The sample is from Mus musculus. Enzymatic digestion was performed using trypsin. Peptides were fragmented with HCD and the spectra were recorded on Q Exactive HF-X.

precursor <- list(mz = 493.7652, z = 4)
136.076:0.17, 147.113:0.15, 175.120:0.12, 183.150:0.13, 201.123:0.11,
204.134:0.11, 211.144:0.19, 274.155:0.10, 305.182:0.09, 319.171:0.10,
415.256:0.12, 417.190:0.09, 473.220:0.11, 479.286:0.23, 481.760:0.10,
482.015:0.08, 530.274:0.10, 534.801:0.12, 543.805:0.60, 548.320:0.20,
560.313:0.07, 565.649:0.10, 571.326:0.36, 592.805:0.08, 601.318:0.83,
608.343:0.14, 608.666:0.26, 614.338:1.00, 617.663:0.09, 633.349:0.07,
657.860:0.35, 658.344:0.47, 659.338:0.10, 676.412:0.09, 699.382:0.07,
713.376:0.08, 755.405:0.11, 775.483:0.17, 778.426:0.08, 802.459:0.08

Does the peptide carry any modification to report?
The answer is no.

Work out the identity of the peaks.
175.120: y1 | 319.171: y3 | 560.313: y5 | 415.256: y7²⁺ | 479.286: y8²⁺ | 543.805: y9²⁺ | 601.318: y10²⁺ | 657.860: y11²⁺ | 778.426: y13²⁺ | 571.326: y14³⁺ | 614.338: y15³⁺ | 417.190: b3 | 530.274: b4 | 658.344: b5 | 699.382: y6-NH3 | 534.801: y9-H2O²⁺ | 592.805: y10-NH3²⁺ | 713.376: y12-NH3²⁺

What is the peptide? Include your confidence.
MERLQIDEQLRQIGSR (prob. 0.99)